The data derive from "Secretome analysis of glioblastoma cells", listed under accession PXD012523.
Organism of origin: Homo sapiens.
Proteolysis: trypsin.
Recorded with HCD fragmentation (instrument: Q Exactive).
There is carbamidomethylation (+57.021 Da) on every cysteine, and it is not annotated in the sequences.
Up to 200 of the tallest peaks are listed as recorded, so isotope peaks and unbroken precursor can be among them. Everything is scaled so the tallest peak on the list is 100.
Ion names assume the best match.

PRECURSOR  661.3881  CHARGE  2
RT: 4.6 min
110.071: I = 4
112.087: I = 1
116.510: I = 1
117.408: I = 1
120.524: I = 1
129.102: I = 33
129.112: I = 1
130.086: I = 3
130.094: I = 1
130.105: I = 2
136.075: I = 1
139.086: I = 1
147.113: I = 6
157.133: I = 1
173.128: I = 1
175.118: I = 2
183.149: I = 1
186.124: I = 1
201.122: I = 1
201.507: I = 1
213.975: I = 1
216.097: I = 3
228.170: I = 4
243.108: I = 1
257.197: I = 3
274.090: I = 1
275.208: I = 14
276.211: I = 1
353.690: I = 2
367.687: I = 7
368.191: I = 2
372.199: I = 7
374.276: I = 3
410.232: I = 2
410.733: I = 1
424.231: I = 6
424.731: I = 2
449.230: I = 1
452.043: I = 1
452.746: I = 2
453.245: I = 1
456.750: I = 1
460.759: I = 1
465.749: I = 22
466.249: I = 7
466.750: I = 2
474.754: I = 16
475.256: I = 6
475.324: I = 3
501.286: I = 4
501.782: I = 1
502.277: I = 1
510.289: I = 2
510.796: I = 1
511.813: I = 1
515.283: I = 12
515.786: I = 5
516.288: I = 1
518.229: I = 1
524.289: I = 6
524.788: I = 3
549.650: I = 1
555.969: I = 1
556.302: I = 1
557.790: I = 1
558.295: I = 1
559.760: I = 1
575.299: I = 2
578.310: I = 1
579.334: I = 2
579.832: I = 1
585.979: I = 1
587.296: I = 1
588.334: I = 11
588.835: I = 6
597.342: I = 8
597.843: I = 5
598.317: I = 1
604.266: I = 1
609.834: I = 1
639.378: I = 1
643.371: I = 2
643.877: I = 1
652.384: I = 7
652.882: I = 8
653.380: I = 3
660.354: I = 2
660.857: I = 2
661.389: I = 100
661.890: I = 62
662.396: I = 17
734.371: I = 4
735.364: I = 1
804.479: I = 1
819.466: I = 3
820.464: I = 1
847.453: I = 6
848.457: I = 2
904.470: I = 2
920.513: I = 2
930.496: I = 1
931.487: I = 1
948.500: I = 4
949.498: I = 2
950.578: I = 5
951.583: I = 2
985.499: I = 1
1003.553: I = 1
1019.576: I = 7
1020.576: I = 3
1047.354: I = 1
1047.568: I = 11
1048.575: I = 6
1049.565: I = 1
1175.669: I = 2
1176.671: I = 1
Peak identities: 110.07 [imm H], 112.09 [imm R-NH3], 129.10 [y1-H2O+], 130.09 [y1-NH3+], 147.11 [y1+], 173.13 [internal TV-CO], 201.12 [internal TV], 216.10 [b2+], 228.17 [internal VK], 257.20 [y2-H2O+], 275.21 [y2+], 276.21 [y2+ 13C], 367.69 [b7++], 368.19 [b7++ 13C], 372.20 [b3+], 374.28 [y3+], 424.23 [b8++], 424.73 [b8++ 13C], 465.75 [b9-H2O++], 466.25 [b9-H2O++ 13C], 466.75 [b9-H2O++ 13C2], 474.75 [b9++], 475.26 [b9++ 13C], 475.32 [y4+], 515.28 [b10-H2O++], 515.79 [b10-H2O++ 13C], 516.29 [b10-H2O++ 13C2], 524.29 [b10++], 524.79 [b10++ 13C], 579.33 [b11-H2O++], 579.83 [b11-H2O++ 13C], 588.33 [b11++], 588.84 [b11++ 13C], 652.38 [prec-H2O++], 652.88 [prec-NH3++], 653.38 [prec-NH3++ 13C], 661.39 [prec++], 661.89 [prec++ 13C], 662.40 [prec++ 13C2], 734.37 [b7+], 847.45 [b8+], 848.46 [b8+ 13C], 930.50 [b9-H2O+], 948.50 [b9+], 949.50 [b9+ 13C], 950.58 [y9+], 951.58 [y9+ 13C], 1019.58 [a10+], 1020.58 [a10+ 13C], 1047.57 [b10+], 1048.58 [b10+ 13C], 1175.67 [b11+], 1176.67 [b11+ 13C]
Ranked matches: {"SQRPGAHLTVKK": "near certain, 99%"}
Mods: none; Calculated monoisotopic mass: 1320.7626 Da; Error: -0.7 ppm; Share of listed intensity explained: 86%; Bonds covered: 7 of 11; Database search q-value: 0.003; Precursor neutral mass: 1320.762 Da; Termini: one end was not made by the enzyme; Residues whose order the peaks leave open: S1-Q2, P4-H7